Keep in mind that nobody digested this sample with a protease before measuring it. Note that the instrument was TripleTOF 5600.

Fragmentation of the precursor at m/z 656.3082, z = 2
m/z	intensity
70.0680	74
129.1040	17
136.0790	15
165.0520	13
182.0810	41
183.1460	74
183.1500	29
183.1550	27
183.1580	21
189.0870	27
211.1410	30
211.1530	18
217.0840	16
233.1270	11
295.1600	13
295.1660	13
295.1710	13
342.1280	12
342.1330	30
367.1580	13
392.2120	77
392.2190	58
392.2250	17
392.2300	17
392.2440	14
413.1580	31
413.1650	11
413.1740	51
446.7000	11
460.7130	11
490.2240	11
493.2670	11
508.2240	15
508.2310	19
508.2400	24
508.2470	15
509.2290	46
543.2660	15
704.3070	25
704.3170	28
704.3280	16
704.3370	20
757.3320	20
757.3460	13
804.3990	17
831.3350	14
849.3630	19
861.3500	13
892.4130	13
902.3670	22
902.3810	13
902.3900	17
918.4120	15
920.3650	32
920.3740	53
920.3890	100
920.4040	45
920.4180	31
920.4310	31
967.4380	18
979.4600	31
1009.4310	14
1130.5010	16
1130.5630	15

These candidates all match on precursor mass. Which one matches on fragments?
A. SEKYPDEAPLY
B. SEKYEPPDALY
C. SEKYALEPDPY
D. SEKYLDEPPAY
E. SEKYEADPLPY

A fits best.

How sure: 0.99
Fragment ions: 182.0810 = y1 | 295.1660 = y2 | 392.2190 = y3 | 804.3990 = y7 | 967.4380 = y8 | 217.0840 = b2 | 508.2400 = b4 | 849.3630 = b7 | 920.4040 = b8 | 460.7130 = b8²⁺ | 509.2290 = b9²⁺ | 1130.5630 = b10 | 490.2240 = b4-H2O | 831.3350 = b7-H2O | 902.3900 = b8-H2O | 189.0870 = a2 | 892.4130 = a8 | 342.1280 = int PDE | 413.1650 = int PDEA | 70.0680 = immonium P